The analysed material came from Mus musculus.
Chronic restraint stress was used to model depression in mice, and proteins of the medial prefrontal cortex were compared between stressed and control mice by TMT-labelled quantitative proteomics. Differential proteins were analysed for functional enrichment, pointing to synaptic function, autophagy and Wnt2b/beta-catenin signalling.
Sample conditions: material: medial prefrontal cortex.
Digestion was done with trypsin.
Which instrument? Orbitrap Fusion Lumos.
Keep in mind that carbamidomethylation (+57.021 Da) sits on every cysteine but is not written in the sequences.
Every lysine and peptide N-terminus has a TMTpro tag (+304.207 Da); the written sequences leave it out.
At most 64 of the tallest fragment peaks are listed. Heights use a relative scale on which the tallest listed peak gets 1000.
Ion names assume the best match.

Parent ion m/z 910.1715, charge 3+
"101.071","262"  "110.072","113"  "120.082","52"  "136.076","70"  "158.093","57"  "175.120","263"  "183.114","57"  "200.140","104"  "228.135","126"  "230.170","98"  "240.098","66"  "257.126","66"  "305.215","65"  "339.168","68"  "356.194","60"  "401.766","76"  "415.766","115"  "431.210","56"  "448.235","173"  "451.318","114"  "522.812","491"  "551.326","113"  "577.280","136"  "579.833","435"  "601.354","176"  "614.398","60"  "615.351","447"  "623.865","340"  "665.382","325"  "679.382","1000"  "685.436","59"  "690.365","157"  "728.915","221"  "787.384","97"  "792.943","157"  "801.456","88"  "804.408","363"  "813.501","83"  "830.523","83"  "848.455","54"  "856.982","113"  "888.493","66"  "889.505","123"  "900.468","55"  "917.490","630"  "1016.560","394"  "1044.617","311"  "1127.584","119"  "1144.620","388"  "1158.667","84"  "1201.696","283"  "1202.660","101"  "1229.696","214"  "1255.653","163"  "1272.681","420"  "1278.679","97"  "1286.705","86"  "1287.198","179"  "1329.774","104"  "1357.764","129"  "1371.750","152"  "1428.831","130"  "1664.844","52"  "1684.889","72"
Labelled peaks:
mz,ion
679.382,b11^2
917.490,y7
522.812,b7^2
615.351,b10^2
579.833,b9^2
1272.681,y10
1016.560,y8
1144.620,y9
804.408,y6
1044.617,b7
1201.696,a10
175.120,y1
101.071,Q immonium
728.915,b12^2
1229.696,b10
448.235,y3
1255.653,y10-NH3
690.365,y5
792.943,b13^2
1371.750,y11
577.280,y4
1357.764,b11
228.135,int QV
1127.584,y9-NH3
415.766,b5^2
551.326,b8^2
856.982,b14^2
200.140,int QV-CO
787.384,y6-NH3
1158.667,b9
813.501,b5-NH3
830.523,b5
1684.889,y15
257.126,int QQ
305.215,intact tag
614.398,b3-NH3
356.194,int QVQ
685.436,b4-NH3
158.093,y1-NH3
431.210,y3-NH3
900.468,y16^2
848.455,b14-NH3^2
Ranking: {"RVAAQVDGGAQVQQVLNIECLR": 0.99}
Chemical formula: C109[13C]7H199N35[15N]2O36S
Error: +5.6 ppm
Intensity explained: 77%
Cleavages seen: 16 of 21
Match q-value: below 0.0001
Protein match: AP-2 complex subunit alpha-1 (Ap2a1, P17426)
Residues: 811-832
Organism: Mus musculus
Order taken from the database: R1-Q5, C20-L21